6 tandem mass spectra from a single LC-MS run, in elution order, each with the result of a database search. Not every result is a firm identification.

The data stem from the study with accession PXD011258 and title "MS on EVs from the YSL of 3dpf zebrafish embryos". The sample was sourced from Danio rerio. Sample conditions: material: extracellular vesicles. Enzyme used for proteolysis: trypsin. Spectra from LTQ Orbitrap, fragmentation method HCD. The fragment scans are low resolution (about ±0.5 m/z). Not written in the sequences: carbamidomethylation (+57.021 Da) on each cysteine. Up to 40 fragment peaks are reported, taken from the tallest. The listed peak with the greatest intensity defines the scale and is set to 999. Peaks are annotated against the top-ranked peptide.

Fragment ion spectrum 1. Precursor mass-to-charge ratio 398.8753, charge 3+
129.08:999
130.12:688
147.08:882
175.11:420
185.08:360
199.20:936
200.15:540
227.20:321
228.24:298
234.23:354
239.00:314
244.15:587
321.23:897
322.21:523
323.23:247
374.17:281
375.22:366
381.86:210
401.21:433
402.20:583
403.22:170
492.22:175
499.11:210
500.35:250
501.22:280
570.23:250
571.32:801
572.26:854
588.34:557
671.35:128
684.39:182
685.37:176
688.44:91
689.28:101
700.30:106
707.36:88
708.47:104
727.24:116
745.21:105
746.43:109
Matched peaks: 147.08 (y1) | 234.23 (y2) | 244.15 (b2) | 321.23 (y3) | 571.32 (b5)
Assignment: QDVLDRFSSK
P(correct): 0.98
Could also be: none

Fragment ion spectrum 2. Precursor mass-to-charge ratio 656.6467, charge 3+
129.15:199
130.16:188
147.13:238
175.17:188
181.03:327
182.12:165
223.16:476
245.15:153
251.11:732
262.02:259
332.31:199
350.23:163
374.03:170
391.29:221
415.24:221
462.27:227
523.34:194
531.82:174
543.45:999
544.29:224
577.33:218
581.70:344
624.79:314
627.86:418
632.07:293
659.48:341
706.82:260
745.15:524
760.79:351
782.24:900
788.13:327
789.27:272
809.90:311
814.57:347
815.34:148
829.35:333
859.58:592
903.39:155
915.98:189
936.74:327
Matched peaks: 129.15 (y1-H2O) | 147.13 (y1) | 223.16 (a2) | 251.11 (b2) | 332.31 (b3-H2O) | 350.23 (b3) | 391.29 (y3) | 415.24 (y7++) | 462.27 (y4) | 523.34 (a5) | 577.33 (y5) | 809.90 (y14++) | 829.35 (y7) | 859.58 (y15++) | 915.98 (y16++)
Assignment: HLVSNN(deam)KDMVHDDAPFK
P(correct): 0.45
Could also be: HLVSN(deam)NKDMVHDDAPFK (prob. 0.45)
Same sequence; the site is what is uncertain.

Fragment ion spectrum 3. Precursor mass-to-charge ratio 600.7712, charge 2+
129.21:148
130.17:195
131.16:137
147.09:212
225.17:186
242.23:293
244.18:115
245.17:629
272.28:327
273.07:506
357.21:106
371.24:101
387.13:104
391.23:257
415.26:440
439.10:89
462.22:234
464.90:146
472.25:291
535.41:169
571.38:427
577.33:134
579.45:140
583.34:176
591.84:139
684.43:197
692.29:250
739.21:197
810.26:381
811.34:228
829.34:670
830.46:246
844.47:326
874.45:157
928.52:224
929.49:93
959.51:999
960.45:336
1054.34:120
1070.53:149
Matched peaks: 147.09 (y1) | 245.17 (a2) | 273.07 (b2) | 391.23 (y3) | 415.26 (y7++) | 462.22 (y4) | 464.90 (y8++) | 577.33 (y5) | 591.84 (precursor-H2O++) | 692.29 (y6) | 739.21 (b6) | 810.26 (b7) | 829.34 (y7) | 830.46 (y7 isotope) | 928.52 (y8) | 929.49 (y8 isotope) | 1054.34 (b9)
Assignment: (+26)-DMVHDDAPFK
P(correct): 0.75
Could also be: none

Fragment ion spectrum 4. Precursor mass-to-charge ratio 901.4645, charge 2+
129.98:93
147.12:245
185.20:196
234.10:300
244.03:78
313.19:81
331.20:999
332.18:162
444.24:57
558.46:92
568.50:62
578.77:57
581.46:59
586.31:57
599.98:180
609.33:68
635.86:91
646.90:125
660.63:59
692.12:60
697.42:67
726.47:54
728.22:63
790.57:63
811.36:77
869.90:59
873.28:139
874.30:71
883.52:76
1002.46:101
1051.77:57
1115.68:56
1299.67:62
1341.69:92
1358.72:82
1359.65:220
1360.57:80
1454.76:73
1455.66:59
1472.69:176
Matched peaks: 129.98 (y1-NH3) | 147.12 (y1) | 234.10 (y2) | 313.19 (y3-H2O) | 331.20 (y3) | 444.24 (y4) | 558.46 (b10++) | 586.31 (y6) | 599.98 (b11-H2O++) | 873.28 (b8) | 874.30 (b8 isotope) | 1002.46 (b9) | 1115.68 (b10) | 1299.67 (y12) | 1341.69 (b13-NH3) | 1358.72 (b13) | 1454.76 (b14-NH3) | 1455.66 (b14-NH3 isotope)
Assignment: ATNSEKEIELTAALPSQ
P(correct): 0.99
Could also be: none

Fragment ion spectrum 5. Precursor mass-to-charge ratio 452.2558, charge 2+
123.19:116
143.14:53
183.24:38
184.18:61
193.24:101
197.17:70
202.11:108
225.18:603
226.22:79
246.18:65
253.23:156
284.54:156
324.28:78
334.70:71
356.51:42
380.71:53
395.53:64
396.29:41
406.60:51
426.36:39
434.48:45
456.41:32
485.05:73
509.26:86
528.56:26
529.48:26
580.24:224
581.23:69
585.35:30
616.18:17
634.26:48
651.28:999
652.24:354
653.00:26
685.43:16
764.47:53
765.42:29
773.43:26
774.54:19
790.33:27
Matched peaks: 225.18 (a2) | 253.23 (b2) | 324.28 (b3) | 509.26 (y4 or b5) | 580.24 (y5) | 581.23 (y5 isotope) | 634.26 (y6-NH3) | 651.28 (y6) | 652.24 (y6 isotope) | 764.47 (y7) | 765.42 (y7 isotope)
Assignment: (+26)-ILAANYGR
P(correct): 0.90
Could also be: none

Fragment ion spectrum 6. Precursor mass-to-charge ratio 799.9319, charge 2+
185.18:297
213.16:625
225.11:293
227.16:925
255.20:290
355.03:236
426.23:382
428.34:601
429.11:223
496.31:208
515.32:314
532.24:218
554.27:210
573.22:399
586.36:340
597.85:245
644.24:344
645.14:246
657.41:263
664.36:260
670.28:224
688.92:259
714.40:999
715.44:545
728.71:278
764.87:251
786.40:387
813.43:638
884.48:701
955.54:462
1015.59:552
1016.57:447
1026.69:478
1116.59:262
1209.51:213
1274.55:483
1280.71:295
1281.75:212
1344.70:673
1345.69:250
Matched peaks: 227.16 (a2) | 255.20 (b2) | 426.23 (b4) | 428.34 (y4) | 515.32 (y5) | 573.22 (b5) | 586.36 (y6) | 644.24 (b6) | 657.41 (y7) | 714.40 (y8) | 786.40 (b8) | 813.43 (y9) | 884.48 (y10) | 955.54 (y11) | 1026.69 (y12) | 1344.70 (y15) | 1345.69 (y15 isotope)
Assignment: (ac)-VIGNM(ox)AAAVGAASPALK
P(correct): 0.85
Could also be: none